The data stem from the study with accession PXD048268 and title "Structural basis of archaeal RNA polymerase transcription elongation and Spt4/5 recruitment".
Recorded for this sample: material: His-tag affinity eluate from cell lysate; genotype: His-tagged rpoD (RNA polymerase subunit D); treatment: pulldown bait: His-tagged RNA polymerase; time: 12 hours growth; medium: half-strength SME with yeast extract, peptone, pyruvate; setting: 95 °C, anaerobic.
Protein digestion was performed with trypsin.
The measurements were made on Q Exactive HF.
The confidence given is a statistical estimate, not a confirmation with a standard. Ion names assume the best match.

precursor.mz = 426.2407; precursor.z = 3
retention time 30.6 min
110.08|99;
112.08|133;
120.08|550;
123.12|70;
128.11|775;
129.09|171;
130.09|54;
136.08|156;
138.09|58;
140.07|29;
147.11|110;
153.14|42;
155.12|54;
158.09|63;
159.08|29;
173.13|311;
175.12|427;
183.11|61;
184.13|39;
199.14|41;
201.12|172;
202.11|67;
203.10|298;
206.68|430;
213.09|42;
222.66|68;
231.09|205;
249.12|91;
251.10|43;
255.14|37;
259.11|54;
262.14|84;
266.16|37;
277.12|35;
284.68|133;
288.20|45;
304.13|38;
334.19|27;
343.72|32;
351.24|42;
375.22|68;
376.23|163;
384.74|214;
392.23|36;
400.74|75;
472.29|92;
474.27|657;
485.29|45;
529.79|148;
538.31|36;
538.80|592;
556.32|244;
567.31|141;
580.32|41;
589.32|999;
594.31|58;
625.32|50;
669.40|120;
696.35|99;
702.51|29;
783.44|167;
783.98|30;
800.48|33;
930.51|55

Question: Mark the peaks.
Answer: y1 +R = 175.12, y2 +L = 288.20, y3(2+) +R = 222.66, y5(2+) +IE = 343.72, y6 +N = 800.48, y6(2+) = 400.74, y7(2+) +F = 474.27, y8(2+) +E = 538.80, y9(2+) +T = 589.32, b2 +VT = 201.12, y1-17 = 158.09, y4-17 = 556.32, y5-17 = 669.40, y6-17 = 783.44, y6-17(2+) = 392.23, y7-17 = 930.51, y8-18(2+) = 529.79, b2-18 = 183.11, a2 = 173.13, internal EF-28 = 249.12, internal EF-18 = 259.11, internal EF = 277.12, imm. F = 120.08

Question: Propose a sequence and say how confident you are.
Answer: VTEFNIERLR (prob. 0.99)

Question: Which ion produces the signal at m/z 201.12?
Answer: For m/z 201.12, the assignment is b2: the first 2 residues (VT), charge 1+.

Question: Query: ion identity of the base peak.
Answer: Peak m/z 589.32 -> y9(2+): the last 9 residues (TEFNIERLR), charge 2+.

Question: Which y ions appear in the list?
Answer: y1, y2, y3, y5, y6, y7, y8 and y9.

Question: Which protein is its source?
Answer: DNA-directed RNA polymerase subunit Rpo1N (rpoA1, A0A5C0XPL7), residues 359 to 368; the same sequence is also encoded elsewhere (other genes: 1).